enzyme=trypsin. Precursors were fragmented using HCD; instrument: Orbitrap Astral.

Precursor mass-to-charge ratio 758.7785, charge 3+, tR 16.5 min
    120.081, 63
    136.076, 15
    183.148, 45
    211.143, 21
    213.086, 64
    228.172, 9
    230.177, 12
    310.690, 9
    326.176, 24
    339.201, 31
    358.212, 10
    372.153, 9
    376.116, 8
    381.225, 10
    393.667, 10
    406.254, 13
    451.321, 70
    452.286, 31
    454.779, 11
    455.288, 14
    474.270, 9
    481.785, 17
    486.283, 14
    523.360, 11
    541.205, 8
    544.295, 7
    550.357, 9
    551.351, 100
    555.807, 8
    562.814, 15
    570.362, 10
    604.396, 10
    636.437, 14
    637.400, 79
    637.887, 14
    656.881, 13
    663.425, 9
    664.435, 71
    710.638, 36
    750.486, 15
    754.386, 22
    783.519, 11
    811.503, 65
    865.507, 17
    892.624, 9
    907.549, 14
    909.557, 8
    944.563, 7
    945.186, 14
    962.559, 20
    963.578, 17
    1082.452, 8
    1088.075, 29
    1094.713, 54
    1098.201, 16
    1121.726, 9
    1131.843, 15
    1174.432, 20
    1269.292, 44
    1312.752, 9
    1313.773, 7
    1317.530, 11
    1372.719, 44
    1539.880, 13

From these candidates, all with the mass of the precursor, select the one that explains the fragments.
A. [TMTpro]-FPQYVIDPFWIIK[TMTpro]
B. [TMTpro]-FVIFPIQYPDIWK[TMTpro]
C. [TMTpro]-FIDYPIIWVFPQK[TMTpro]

B, [TMTpro]-FVIFPIQYPDIWK[TMTpro]. Totals of matched b and y ions: 2 for A, 11 for B and 2 for C.

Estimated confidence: firm, 99%
Peak labels: 451.321 [y1], 637.400 [y2], 750.486 [y3], 865.507 [y4], 962.559 [y5], 481.785 [y5^2], 452.286 [b1], 551.351 [b2], 664.435 [b3], 811.503 [b4], 1312.752 [b8], 310.690 [y2-NH3^2], 944.563 [y5-H2O], 523.360 [a2], 636.437 [a3], 183.148 [int. PI-CO], 211.143 [int. PI], 213.086 [int. PD], 339.201 [int. PIQ], 358.212 [int. IFP], 120.081 [immonium F], 136.076 [immonium Y]